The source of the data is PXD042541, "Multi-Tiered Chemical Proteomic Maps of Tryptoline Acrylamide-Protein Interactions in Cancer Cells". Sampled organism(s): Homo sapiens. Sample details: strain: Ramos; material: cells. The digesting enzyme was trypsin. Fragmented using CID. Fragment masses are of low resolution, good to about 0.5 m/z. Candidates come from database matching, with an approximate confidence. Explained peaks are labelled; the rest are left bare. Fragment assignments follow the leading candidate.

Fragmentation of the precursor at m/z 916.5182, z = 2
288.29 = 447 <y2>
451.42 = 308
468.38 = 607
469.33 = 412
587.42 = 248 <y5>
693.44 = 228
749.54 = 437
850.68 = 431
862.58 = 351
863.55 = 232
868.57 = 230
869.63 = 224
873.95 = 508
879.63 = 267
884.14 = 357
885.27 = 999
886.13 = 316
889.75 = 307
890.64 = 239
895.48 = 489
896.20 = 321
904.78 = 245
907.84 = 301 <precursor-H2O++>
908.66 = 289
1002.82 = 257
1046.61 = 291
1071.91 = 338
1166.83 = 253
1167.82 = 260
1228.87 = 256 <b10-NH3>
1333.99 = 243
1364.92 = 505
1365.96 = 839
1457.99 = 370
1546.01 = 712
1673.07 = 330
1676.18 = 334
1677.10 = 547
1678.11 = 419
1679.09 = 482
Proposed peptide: [TMTpro]-AGAQQALTSLSPDLR 0.60
Measured neutral mass: 1831.022 Da